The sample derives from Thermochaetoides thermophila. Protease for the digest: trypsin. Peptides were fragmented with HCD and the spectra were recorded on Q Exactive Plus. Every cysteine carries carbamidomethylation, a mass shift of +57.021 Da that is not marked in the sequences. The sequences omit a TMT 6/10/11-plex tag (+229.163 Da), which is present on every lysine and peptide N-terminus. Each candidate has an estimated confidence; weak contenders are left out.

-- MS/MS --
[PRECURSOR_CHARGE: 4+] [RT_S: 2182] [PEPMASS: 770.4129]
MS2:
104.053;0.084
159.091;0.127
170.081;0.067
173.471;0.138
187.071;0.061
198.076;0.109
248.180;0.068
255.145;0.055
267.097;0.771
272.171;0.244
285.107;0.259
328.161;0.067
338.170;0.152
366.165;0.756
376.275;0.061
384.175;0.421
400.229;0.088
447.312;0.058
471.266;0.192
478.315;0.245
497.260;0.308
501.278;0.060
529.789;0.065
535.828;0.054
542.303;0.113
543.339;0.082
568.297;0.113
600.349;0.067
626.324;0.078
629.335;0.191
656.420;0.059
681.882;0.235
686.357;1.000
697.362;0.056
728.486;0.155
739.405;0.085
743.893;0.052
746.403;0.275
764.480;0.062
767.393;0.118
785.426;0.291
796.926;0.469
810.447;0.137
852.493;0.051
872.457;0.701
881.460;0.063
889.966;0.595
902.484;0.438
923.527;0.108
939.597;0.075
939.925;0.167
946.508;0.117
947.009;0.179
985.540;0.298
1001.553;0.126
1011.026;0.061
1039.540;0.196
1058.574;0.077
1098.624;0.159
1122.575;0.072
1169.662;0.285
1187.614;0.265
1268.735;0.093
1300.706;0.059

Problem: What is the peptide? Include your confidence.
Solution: ELALDMVGEIWTEYEDARPLAAK
ID confidence: firm, 99%
Close rivals: -

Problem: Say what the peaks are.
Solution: 889.966 [y13++], 796.926 [y12++], 902.484 [b6], 746.403 [y11++], 1187.614 [b9], 478.315 [y7++], 681.882 [y10++], 1039.540 [y16++], 947.009 [y14++ 13C], 728.486 [y5], 159.091 [imm W], 1001.553 [b7], 946.508 [y14++], 104.053 [imm M], 1058.574 [b8], 600.349 [y9++], 881.460 [y13-NH3++], 376.275 [y1], 1011.026 [y15++], 656.420 [b4], 1300.706 [b10], 447.312 [y2], 535.828 [y8++]

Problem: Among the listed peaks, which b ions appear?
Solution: b4, b6, b7, b8, b9 and b10.

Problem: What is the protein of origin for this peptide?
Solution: Putative cleavage and polyadenylation protein (CTHT_0073250, G0SHT0, Chaetomium thermophilum), residues 711 to 733.

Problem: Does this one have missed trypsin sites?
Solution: None.